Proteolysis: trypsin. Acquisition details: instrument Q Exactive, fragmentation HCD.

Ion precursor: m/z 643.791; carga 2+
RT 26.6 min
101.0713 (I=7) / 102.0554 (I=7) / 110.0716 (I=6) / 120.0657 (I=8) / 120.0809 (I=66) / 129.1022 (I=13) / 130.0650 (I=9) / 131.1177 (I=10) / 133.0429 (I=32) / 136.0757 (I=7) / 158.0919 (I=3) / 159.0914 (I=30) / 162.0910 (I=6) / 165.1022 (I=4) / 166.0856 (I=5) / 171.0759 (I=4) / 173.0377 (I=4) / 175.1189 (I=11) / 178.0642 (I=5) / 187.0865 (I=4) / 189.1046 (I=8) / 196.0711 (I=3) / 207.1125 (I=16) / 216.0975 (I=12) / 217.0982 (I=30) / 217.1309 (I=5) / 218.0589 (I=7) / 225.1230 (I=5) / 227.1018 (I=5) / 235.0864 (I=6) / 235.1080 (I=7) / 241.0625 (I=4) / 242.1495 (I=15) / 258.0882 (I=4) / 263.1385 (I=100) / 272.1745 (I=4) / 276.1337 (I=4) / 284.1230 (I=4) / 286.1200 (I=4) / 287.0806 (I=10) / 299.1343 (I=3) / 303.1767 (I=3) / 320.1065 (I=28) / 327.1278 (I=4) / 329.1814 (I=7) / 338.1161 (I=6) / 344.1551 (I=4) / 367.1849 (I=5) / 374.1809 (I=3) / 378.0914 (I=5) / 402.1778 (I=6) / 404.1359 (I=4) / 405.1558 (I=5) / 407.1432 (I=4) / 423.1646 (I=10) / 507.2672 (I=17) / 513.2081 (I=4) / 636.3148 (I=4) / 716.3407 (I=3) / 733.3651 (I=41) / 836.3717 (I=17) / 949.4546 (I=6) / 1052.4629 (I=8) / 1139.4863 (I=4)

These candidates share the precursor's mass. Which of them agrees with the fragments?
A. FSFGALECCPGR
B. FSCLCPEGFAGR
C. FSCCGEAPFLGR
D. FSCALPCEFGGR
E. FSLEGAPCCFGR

B fits best. Match counts for b and y ions: 4 for A, 12 for B, 6 for C, 6 for D and 4 for E.

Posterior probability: 0.99
Interpreted peaks: y1 175.1189, y3 303.1767, y5 507.2672, y6 636.3148, y7 733.3651, y7++ 367.1849, y8 836.3717, y9 949.4546, y10 1052.4629, y11 1139.4863, b2 235.1080, b3 338.1161, y1-NH3 158.0919, y7-NH3 716.3407, b2-H2O 217.0982, b3-H2O 320.1065, a2 207.1125, internal-GFA 276.1337, internal-PEG 284.1230, internal-SCLC 407.1432, immonium E 102.0554, immonium F 120.0809